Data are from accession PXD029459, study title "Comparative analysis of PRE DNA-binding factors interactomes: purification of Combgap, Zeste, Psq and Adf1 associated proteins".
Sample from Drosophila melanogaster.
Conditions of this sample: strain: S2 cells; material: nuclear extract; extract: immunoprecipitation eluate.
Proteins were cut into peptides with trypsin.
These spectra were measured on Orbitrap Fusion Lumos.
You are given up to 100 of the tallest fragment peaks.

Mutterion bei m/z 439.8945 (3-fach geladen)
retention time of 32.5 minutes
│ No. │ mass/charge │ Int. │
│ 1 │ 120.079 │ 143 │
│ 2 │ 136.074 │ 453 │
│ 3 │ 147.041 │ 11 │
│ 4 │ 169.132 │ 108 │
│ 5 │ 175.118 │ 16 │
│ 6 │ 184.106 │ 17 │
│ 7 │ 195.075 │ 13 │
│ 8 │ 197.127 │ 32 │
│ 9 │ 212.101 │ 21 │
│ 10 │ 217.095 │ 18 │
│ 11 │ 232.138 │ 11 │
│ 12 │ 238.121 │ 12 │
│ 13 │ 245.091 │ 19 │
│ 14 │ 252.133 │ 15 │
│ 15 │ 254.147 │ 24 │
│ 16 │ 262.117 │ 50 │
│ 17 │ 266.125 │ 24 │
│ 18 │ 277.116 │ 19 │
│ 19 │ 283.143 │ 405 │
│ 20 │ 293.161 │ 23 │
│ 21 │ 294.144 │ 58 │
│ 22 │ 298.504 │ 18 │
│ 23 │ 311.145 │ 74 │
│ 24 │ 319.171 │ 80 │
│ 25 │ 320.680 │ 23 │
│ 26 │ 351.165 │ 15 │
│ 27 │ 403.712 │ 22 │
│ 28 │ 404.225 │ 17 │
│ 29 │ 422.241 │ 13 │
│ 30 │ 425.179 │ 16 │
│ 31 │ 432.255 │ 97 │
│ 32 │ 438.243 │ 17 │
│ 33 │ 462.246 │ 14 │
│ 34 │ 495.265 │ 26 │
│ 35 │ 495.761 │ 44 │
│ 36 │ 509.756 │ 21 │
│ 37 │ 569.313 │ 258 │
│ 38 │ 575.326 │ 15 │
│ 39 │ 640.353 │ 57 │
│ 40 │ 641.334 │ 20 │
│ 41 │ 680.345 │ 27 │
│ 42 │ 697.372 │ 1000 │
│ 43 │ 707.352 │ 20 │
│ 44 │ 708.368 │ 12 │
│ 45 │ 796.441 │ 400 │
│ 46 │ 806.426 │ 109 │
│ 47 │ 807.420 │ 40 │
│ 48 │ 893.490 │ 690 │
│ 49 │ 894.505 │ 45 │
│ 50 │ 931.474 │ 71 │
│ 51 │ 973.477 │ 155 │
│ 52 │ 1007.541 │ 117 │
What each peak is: 175.118 y1; 232.138 y2; 319.171 y3; 432.255 y4; 569.313 y5; 640.353 y6; 320.680 y6++; 697.372 y7; 796.441 y8; 893.490 y9; 298.504 y9+++; 1007.541 y10; 425.179 b3; 680.345 y7-NH3; 438.243 y9-H2O++; 495.265 y10-H2O++; 495.761 y10-NH3++; 283.143 a2; 169.132 int. PV-CO; 184.106 int. NP-CO; 197.127 int. PV; 212.101 int. NP; 254.147 int. PVG; 262.117 int. FN; 266.125 int. GAH; 462.246 int. PVGAH; 575.326 int. PVGAHI; 120.079 immonium F; 136.074 immonium Y
Likeliest peptide: YFNPVGAHISGR
ID confidence: 0.99
Not ruled out: none
Theoretical neutral mass: 1316.6626 Da
Precursor mass error: -0.7 ppm
Matched intensity: 84%
Backbone bonds with an ion: 10 of 11
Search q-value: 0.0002
Observed mass: 1316.662 Da